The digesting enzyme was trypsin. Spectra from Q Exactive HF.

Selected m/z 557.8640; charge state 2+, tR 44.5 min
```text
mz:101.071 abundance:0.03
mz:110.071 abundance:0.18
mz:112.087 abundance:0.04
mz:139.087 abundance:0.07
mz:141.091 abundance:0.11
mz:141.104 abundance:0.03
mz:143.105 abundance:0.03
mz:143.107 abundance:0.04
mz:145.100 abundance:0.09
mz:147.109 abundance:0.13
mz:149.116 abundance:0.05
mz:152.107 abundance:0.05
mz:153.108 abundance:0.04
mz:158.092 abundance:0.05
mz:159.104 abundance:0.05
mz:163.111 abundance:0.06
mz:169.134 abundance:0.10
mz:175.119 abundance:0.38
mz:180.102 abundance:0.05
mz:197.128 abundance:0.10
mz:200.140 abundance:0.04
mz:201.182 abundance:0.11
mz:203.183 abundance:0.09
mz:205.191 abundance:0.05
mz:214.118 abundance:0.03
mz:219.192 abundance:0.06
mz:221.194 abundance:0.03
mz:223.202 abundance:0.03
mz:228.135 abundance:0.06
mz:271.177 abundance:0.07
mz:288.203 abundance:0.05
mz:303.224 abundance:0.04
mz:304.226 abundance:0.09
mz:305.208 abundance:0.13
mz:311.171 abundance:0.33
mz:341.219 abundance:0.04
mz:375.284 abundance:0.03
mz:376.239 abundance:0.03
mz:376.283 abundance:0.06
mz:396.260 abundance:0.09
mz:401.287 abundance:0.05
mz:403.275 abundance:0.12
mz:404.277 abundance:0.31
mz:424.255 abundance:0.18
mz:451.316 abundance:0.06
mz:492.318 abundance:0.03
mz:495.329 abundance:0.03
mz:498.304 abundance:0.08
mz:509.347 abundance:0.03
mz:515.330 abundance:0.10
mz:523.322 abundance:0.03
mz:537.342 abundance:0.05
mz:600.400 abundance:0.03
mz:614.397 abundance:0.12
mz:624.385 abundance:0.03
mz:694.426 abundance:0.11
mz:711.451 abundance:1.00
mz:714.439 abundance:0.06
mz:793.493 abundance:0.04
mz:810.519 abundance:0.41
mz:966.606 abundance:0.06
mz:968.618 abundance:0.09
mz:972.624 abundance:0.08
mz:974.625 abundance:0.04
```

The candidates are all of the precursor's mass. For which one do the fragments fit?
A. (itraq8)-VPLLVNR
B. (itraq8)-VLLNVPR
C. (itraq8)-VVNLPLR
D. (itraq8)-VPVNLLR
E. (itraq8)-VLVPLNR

The peptide is (itraq8)-VPVNLLR (D). b and y ions matched: 4 for A, 3 for B, 4 for C, 9 for D and 3 for E.

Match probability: 0.99
Ion assignments:
- 112.087: imm(R-NH3)
- 158.092: y1-NH3
- 175.119: y1
- 271.177: y2-NH3
- 288.203: y2
- 311.171: internal PVN
- 341.219: internal NLL
- 376.283: a1
- 401.287: y3
- 404.277: b1
- 424.255: internal PVNL
- 498.304: y4-NH3
- 515.330: y4
- 537.342: internal PVNLL
- 600.400: b3
- 614.397: y5
- 694.426: y6-NH3
- 711.451: y6
- 714.439: b4